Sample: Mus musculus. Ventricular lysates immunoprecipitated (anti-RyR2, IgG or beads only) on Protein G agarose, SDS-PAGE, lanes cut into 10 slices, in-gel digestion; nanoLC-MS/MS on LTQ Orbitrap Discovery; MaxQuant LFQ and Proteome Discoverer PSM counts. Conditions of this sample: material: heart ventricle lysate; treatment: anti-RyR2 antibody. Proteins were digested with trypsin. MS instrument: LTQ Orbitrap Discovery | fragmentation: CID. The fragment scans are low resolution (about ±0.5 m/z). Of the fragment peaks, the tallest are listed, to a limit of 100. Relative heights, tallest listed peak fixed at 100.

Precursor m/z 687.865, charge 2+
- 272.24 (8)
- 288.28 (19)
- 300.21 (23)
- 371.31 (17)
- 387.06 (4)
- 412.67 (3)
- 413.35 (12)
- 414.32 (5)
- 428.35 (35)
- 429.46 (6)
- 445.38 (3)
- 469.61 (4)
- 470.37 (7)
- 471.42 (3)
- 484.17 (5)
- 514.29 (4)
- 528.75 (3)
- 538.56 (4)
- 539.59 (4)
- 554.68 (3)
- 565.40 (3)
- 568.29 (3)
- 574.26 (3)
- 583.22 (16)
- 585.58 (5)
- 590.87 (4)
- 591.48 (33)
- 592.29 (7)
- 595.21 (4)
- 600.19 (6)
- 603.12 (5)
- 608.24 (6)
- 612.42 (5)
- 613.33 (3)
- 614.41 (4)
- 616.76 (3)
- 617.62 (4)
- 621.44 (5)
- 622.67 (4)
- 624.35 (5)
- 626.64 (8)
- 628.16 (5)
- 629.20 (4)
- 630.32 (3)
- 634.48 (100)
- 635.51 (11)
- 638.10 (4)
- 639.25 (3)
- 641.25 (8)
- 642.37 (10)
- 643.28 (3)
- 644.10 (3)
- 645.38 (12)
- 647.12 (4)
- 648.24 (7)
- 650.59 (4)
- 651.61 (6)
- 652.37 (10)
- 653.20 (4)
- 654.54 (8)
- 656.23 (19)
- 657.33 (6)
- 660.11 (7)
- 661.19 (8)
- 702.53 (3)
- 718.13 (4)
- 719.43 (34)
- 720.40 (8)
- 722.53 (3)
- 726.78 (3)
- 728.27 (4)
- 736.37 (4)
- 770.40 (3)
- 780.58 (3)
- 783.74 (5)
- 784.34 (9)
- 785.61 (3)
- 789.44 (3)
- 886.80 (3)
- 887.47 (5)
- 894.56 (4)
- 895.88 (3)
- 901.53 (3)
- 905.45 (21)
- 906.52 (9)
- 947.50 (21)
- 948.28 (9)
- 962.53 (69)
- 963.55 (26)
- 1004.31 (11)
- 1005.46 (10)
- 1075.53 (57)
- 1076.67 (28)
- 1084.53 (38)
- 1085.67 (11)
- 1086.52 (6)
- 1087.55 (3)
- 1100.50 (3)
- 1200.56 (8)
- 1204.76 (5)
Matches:
1) (cam)-IELGWQYGPVR | 85%
Formula: C64H95N17O17 | Calculated mass: 1373.7092 Da | Share of listed intensity explained: 53% | Bonds covered: 9 of 10 | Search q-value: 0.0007 | Neutral mass: 1373.715 Da
Ions assigned: y3 (371.31), y4 (428.35), y5 (591.48), y6 (719.43), y7 (905.45), y8 (962.53), y9 (1075.53), y10 (1204.76), b2 (300.21), b3 (413.35), b4 (470.37), b5 (656.23), b6 (784.34), b7 (947.50), b8 (1004.31), b10 (1200.56), b9-NH3 (1084.53), a2 (272.24), b3 M+1 (414.32), y4 M+1 (429.46), y5 M+1 (592.29), b5 M+1 (657.33), y6 M+1 (720.40), y7 M+1 (906.52), y8 M+1 (963.55), y9 M+1 (1076.67), b9-NH3 M+1 (1085.67)